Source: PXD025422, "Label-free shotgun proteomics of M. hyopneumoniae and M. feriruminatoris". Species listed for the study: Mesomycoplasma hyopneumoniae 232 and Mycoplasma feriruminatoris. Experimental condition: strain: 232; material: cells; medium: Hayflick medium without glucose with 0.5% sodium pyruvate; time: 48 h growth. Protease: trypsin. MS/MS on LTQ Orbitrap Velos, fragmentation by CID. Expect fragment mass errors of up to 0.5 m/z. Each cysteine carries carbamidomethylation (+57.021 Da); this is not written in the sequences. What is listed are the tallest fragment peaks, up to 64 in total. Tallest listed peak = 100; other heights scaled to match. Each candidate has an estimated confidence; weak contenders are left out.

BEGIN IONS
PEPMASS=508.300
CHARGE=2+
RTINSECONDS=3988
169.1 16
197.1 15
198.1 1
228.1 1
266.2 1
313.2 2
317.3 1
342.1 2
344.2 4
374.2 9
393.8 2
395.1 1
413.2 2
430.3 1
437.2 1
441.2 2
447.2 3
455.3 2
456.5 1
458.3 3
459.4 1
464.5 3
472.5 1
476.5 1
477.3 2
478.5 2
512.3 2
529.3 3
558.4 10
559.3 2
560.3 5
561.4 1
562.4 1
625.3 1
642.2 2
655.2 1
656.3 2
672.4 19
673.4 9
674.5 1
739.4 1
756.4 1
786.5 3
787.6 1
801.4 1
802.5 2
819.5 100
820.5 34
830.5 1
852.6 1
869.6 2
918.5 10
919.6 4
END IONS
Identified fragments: y8 at 819.5; y8 iso1 at 820.5; y7 at 672.4; a2 at 169.1; b2 at 197.1; y9 at 918.5; y6 at 558.4; y7 iso1 at 673.4; y4 at 374.2; b3 at 344.2; y9 iso1 at 919.6; b5 at 529.3; b4 at 458.3; y8-NH3 at 802.5; b4-NH3 at 441.2; y6 iso1 at 559.3; b6 at 642.2
What it could be:
1. PVFNAIGGIK (0.99)
Elemental formula: C48H78N12O12
Theoretical neutral mass: 1014.5862 Da
Share of listed intensity explained: 81%
Organism: Mesomycoplasma hyopneumoniae
Measured neutral mass: 1014.585 Da